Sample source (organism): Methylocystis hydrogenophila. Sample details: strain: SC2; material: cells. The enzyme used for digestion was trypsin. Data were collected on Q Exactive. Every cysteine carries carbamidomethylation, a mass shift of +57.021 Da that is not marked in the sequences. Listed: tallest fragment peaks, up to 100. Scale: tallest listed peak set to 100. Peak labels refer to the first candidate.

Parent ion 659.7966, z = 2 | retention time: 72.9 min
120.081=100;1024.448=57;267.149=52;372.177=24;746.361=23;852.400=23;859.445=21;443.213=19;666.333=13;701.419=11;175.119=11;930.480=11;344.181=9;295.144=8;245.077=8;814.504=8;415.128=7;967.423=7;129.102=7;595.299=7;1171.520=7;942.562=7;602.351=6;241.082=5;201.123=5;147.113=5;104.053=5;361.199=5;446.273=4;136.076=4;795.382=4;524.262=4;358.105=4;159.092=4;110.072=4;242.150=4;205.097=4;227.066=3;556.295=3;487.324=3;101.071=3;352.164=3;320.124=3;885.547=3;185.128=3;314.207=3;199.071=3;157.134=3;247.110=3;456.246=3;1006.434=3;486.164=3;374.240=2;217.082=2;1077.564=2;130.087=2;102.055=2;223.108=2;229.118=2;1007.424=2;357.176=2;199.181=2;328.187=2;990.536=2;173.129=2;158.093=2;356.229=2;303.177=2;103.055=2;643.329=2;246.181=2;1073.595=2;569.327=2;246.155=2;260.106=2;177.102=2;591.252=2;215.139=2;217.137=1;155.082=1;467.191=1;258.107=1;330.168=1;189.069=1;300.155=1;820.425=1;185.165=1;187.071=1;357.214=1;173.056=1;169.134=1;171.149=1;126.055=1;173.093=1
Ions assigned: 120.081 = imm(F); 1024.448 = y9; 267.149 = a2; 852.400 = y7; 666.333 = y5; 175.119 = y1; 295.144 = b2; 967.423 = y8; 595.299 = y4; 1171.520 = y10; 361.199 = y2; 136.076 = imm(Y); 795.382 = y6; 524.262 = y3; 159.092 = imm(W); 205.097 = int. FG; 352.164 = b3; 320.124 = int. FGD; 1006.434 = y9-18; 102.055 = imm(E); 1007.424 = y9-17; 158.093 = y1-17; 177.102 = int. FG-28; 467.191 = b4; 258.107 = int. GEA; 187.071 = int. GE; 173.056 = int. GD
Ranked matches: {"FFGDGEAAYWR": "99%"}
Chemical formula: C63H79N15O17; Error: +0.6 ppm; Cleavages seen: 10 of 10; Source protein: Histidinol-phosphatase (hisN, A0ABX6ELN9); Stretches of unproven order: none